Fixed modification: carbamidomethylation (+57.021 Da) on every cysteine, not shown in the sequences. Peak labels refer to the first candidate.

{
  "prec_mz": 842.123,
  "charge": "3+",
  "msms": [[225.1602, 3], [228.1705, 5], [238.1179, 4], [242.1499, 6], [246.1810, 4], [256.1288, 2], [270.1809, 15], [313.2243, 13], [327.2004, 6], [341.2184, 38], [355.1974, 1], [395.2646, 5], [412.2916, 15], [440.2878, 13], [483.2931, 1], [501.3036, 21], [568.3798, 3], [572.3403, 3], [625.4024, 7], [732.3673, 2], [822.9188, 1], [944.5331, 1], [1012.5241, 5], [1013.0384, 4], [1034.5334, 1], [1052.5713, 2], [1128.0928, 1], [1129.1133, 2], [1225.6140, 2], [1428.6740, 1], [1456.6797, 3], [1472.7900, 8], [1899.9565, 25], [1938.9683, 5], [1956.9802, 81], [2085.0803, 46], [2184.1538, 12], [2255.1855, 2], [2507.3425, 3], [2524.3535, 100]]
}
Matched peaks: 246.18 = y2 +VK | 501.30 = y5 +PGT | 572.34 = y6 +A | 732.37 = y7 +C | 1472.79 = y14 | 822.92 = y16++ +GD | 1899.96 = y19 +PSA | 1956.98 = y20 +G | 2085.08 = y21 +K | 2184.15 = y22 +V | 2255.19 = y23 +A | 1128.09 = y23++ | 270.18 = b3 +VGL | 341.22 = b4 +A | 440.29 = b5 +V | 568.38 = b6 +K | 625.40 = b7 +G | 1052.57 = b12 | 1012.52 = b21++ | 228.17 = y2-H2O | 483.29 = y5-H2O | 242.15 = y5-H2O++ | 1938.97 = y20-H2O | 1034.53 = y21-NH3++ | 313.22 = a4 | 412.29 = a5 | 2524.35 = prec | 238.12 = PSA-H2O internal | 256.13 = PSA internal | 355.20 = PGTV internal
Top candidate: VGLAVKGPSAGDISRGDVICAPGTVK
Probability correct: 90%
Alternatives: -
Intensity explained: 94%
Backbone bonds with an ion: 11 of 25
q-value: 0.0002
Protein: Putative translation elongation factor EF Tu-like protein (NVIE_000500, A0A060HF29)
Location: 202-227
Precursor neutral mass: 2523.347 Da

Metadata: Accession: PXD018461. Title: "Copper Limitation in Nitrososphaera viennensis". Species of origin: Nitrososphaera viennensis EN76. Sample details: strain: EN76; material: cells; treatment: copper limitation (TETA chelator); time: 13 days; extract: TRIzol protein extract. The digestion used trypsin. The experiment used Q Exactive Plus as its mass spectrometer. Fragment m/z values are singly charged equivalents where a charge could be assigned, and as recorded otherwise.